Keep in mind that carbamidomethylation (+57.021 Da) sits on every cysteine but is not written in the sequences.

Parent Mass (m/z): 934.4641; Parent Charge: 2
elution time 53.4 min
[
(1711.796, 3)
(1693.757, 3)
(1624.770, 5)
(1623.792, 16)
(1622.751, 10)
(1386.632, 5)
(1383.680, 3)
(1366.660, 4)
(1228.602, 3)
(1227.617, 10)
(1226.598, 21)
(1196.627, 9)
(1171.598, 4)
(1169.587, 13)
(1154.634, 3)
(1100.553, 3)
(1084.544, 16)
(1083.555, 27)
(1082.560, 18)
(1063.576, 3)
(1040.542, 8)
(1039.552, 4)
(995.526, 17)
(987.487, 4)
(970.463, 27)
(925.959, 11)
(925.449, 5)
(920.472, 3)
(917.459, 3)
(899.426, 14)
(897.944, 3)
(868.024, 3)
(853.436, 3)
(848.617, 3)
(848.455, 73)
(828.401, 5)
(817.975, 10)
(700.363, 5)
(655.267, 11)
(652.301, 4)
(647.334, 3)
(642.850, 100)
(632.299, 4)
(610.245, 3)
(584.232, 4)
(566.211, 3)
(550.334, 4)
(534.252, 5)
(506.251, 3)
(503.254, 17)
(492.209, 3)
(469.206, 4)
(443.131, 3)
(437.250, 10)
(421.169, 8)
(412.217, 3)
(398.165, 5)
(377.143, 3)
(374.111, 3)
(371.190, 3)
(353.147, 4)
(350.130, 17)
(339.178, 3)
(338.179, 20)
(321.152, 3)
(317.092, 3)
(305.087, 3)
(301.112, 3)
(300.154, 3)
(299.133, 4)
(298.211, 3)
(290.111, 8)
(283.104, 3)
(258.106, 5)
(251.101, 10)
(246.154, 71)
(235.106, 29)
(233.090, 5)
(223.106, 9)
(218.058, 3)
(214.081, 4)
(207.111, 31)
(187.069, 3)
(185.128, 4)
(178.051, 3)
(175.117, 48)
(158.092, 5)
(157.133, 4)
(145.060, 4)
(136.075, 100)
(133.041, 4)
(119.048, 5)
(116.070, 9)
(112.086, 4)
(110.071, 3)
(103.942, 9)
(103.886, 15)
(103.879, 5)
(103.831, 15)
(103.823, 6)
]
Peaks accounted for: 175.117 = y(1) +R | 246.154 = y(2) +A | 503.254 = y(4) +QE | 632.299 = y(5) +E | 987.487 = y(9) | 642.850 = y(12)^2+ +ALL | 700.363 = y(13)^2+ +D | 235.106 = b(2) +YA | 398.165 = b(3) +Y | 469.206 = b(4) +A | 584.232 = b(5) +D | 655.267 = b(6) +A | 1622.751 = b(15) | 158.092 = y(1)-NH3 | 828.401 = y(7)-NH3 | 899.426 = y(8)-NH3 | 970.463 = y(9)-NH3 | 1082.560 = y(10)-H2O | 1083.555 = y(10)-NH3 | 1196.627 = y(11)-NH3 | 566.211 = b(5)-H2O | 207.111 = a(2) | 925.449 = parent-H2O^2+ | 925.959 = parent-NH3^2+ | 157.133 = internal AL-CO | 185.128 = internal AL | 187.069 = internal AD | 258.106 = internal EQ | 298.211 = internal ALL | 300.154 = internal DAL | 350.130 = internal YAD | 371.190 = internal ADAL | 421.169 = internal AYAD | 112.086 = immonium R-NH3 | 136.075 = immonium Y
Candidate peptides:
#1 YAYADALLAAGREQEAR (confidence 99%)
Mods: none
Elemental formula: C81H126N24O27
Monoisotopic mass: 1866.9224 Da
Precursor error: -4.7 ppm
Share of listed intensity explained: 58%
Backbone bonds with an ion: 10 of 16
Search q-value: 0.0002
Source protein: Tetratricopeptide repeat protein (SCO1790, Q9S210)
Organism: Streptomyces coelicolor
Residues the ladder does not order: Y1-A2, A9-R12, Q14-E15

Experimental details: The sample under study is from Streptomyces coelicolor A3(2). Sample details: strain: A3(2); material: 70S ribosome fraction; genotype: wild type; treatment: untreated. Proteolysis: trypsin. Fragmentation was carried out by HCD, with Q Exactive as the instrument.